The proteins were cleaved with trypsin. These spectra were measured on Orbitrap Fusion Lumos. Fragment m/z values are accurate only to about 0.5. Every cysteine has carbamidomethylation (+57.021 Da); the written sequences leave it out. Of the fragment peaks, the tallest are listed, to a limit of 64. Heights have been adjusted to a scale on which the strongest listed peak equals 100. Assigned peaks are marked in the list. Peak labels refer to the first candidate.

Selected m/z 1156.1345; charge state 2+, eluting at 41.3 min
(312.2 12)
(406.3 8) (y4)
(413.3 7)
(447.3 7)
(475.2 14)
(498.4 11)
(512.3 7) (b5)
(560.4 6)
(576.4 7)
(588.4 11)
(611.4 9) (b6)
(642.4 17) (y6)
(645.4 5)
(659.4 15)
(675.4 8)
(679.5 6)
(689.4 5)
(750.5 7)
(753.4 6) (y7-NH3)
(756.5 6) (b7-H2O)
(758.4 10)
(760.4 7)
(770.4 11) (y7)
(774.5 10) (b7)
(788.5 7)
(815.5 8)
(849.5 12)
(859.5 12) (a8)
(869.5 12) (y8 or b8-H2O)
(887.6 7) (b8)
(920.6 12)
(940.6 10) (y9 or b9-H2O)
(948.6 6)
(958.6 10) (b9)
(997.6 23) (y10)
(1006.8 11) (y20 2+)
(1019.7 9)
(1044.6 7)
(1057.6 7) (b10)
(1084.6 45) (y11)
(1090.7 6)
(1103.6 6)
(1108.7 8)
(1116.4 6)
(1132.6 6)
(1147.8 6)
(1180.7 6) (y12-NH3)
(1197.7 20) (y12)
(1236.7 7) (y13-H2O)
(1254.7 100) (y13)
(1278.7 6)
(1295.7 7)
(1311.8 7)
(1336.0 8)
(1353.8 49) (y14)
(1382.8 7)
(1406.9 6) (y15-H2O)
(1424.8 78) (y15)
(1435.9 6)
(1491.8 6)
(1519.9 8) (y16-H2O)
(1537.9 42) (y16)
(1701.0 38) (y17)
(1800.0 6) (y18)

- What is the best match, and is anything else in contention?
  VVTPDVYIAVGISGAVQHVAGMK
Match confidence: highly likely

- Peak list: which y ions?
  y4, y6, y7, y10, y11, y12, y13, y14, y15, y16, y17, y18 and y20.

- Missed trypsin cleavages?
  Missed cleavages: none.

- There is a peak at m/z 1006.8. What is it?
  The ion at m/z 1006.8 is y20 2+, corresponding to the last 20 residues (PDVYIAVGISGAVQHVAGMK), charge 2+.